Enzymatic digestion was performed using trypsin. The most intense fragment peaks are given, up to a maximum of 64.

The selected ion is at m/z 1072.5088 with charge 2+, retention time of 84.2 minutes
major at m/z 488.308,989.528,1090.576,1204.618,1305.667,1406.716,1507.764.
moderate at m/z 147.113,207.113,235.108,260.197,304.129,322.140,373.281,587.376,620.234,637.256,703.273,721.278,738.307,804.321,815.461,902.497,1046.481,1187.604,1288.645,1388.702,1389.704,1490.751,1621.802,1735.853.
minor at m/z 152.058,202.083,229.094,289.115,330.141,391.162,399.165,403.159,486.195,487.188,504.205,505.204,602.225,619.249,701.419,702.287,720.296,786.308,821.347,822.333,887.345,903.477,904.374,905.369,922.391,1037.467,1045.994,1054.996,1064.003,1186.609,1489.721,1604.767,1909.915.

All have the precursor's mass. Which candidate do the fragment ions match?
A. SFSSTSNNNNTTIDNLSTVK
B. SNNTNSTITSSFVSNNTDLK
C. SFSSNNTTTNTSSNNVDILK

It is C, SFSSNNTTTNTSSNNVDILK. Matched b and y ions per candidate: 5 for A, 3 for B and 21 for C.

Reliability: high, 99%
Interpreted peaks:
- 147.113: y1
- 202.083: int SN
- 207.113: a2
- 229.094: int NN
- 235.108: b2
- 260.197: y2
- 289.115: int SSN
- 304.129: b3-H2O
- 322.140: b3
- 330.141: int NNT
- 373.281: y3
- 391.162: b4-H2O
- 403.159: int SSNN
- 488.308: y4
- 505.204: b5-H2O
- 587.376: y5
- 619.249: b6-H2O
- 620.234: b6-NH3
- 637.256: b6
- 701.419: y6
- 720.296: b7-H2O
- 721.278: b7-NH3
- 738.307: b7
- 815.461: y7
- 821.347: b8-H2O
- 822.333: b8-NH3
- 902.497: y8
- 922.391: b9-H2O
- 989.528: y9
- 1064.003: precursor-NH3++
- 1090.576: y10
- 1186.609: y11-H2O
- 1204.618: y11
- 1288.645: y12-NH3
- 1305.667: y12
- 1388.702: y13-H2O
- 1389.704: y13-H2O 13C
- 1406.716: y13
- 1507.764: y14
- 1604.767: y15-NH3
- 1621.802: y15
- 1735.853: y16
- 1909.915: y18